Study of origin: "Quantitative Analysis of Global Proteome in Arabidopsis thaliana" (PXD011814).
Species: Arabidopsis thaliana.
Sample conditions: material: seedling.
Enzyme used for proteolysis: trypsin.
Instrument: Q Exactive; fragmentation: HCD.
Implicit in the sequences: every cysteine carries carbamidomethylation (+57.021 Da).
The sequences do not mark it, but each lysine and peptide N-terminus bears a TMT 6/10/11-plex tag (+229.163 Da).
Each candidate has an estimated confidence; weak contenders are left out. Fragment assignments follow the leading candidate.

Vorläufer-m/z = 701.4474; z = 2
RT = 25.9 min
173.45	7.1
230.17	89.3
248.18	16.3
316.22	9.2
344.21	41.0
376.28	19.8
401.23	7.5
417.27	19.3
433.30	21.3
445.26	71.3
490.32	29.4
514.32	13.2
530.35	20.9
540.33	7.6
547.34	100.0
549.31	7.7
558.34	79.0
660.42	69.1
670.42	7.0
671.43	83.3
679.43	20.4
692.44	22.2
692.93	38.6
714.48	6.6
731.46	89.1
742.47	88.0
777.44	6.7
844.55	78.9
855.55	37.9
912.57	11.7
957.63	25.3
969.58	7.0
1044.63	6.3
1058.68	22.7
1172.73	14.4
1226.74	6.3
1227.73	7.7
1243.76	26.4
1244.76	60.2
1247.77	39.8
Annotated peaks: 547.34: y4, 230.17: intact tag, 731.46: y6, 742.47: b5, 671.43: b4, 558.34: b3, 844.55: y7, 445.26: b2, 660.42: y5, 344.21: b1, 692.93: p-NH3^2, 855.55: b6, 490.32: y3, 957.63: y8, 1058.68: y9, 692.44: p-H2O^2, 433.30: y2, 530.35: a3, 376.28: y1, 417.27: a2, 912.57: b7, 316.22: a1, 540.33: b3-H2O, 969.58: b8
Top hit: NTILALGGGK (prob. 0.99)
Elemental formula: C57[13C]8H114N14[15N]2O17; Precursor error: +3.2 ppm; Backbone bonds with an ion: 9 of 9; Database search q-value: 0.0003; Stretches of unproven order: none